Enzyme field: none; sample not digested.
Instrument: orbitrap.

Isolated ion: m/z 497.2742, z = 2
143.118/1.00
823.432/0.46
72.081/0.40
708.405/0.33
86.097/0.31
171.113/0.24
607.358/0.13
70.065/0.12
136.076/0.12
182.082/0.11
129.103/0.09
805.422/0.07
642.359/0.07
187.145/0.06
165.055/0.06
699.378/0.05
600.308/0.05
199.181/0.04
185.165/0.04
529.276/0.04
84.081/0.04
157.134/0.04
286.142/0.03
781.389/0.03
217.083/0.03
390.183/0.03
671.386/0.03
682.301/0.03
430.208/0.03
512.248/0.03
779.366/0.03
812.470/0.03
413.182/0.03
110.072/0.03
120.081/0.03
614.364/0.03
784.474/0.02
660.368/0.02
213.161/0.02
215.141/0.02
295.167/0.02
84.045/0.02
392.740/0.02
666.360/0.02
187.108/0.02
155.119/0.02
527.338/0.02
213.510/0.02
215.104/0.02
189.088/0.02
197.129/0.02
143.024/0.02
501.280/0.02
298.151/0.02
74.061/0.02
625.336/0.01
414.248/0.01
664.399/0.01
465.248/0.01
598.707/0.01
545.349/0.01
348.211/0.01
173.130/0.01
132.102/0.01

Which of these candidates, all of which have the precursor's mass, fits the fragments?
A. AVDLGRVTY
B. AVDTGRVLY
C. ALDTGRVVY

Answer: B
Matched fragment ions of the b and y series: 6 for A, 10 for B and 2 for C.

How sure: high, 99%
Peak identities: 72.08 V immonium, 74.06 T immonium, 86.10 L/I immonium, 136.08 Y immonium, 143.12 a2, 171.11 b2, 182.08 y1, 185.17 int(VL-CO), 187.11 int(VD-CO), 189.09 int(DT-CO), 213.16 int(VL), 215.10 int(VD), 217.08 int(DT), 286.14 b3, 295.17 y2, 414.25 int(TGRV), 430.21 int(DTGR), 600.31 b6, 607.36 y5, 671.39 a7, 699.38 b7, 708.41 y6, 784.47 a8, 805.42 y7-H2O, 812.47 b8, 823.43 y7